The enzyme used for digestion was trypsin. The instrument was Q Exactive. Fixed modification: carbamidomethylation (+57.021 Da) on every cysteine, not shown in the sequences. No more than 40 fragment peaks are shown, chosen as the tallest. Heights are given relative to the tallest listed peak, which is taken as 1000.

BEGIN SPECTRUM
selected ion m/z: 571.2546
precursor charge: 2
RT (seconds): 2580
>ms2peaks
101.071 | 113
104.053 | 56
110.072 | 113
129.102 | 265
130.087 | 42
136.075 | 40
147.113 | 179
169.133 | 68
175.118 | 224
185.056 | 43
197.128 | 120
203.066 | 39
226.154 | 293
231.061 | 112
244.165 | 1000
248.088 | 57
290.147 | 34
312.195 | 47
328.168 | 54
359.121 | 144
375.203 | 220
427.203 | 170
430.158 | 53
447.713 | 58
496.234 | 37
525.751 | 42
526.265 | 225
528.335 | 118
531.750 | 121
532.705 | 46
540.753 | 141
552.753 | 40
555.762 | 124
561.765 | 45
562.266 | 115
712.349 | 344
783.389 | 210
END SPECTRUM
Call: DDQAWVHDR (99%)
Mass error: -0.2 ppm; Cleavages seen: 7 of 8
Peak annotations: 712.349 y(5) | 526.265 y(4) | 175.118 y(1) | 783.389 y(6) | 427.203 y(3) | 359.121 b(3) | 110.072 immonium H | 101.071 immonium Q | 231.061 b(2) | 447.713 y(7)-NH3++ | 430.158 b(4) | 203.066 a(2) | 290.147 y(2)